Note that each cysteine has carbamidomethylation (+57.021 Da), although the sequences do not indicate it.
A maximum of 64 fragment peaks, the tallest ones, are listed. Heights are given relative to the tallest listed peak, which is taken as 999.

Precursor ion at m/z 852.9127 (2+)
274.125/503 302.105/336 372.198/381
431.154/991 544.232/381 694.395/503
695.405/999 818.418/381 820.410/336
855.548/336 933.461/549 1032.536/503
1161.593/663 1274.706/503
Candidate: DWEIEVDQVEAMIK, strong
PTMs: none
Theoretical neutral mass: 1703.8076 Da
Error: +1.9 ppm
Explained intensity: 42%
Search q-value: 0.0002
From protein: Interferon-inducible GTPase 1 (Iigp1, Q9QZ85)
Position in protein: 333-346
Neutral mass: 1703.811 Da
Order not shown by the fragments: D1-E3, D7-K14
Ions assigned: 431.154: b3 | 544.232: b4 | 933.461: y8 | 1032.536: y9 | 1161.593: y10

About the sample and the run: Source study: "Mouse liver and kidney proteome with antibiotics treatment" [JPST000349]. Taxonomy: Mus musculus. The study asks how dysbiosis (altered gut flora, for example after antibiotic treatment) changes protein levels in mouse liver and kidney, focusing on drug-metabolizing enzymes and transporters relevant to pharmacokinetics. Recorded for this sample: material: liver. The protease used was trypsin. Analysis was carried out on TripleTOF 5600.